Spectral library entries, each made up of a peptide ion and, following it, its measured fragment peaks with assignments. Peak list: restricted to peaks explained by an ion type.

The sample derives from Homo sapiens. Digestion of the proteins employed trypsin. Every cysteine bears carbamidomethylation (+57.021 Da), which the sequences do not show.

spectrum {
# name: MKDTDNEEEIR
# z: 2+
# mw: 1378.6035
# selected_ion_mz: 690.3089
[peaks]
158.093; 2 y1-NH3 / 175.119; 14 y1 / 217.082; 2 internal DT / 243.118; 2 b2-NH3 / 244.091; 2 internal NE / 260.142; 9 b2 / 288.203; 11 y2 / 375.170; 7 b3 / 417.246; 3 y3 / 476.213; 1 b4
546.289; 5 y4 / 615.783; 3 y10-H2O(2+) / 624.788; 19 y10(2+) / 675.331; 4 y5 / 772.351; 1 y6-NH3 / 789.374; 22 y6 / 904.401; 17 y7 / 987.438; 3 y8-H2O / 1005.449; 35 y8 / 1092.408; 1 b9
1102.468; 4 y9-H2O / 1103.458; 6 y9-NH3 / 1120.476; 100 y9 / 1230.552; 2 y10-H2O / 1231.546; 4 y10-NH3 / 1248.573; 9 y10
}
Confidence: 0.99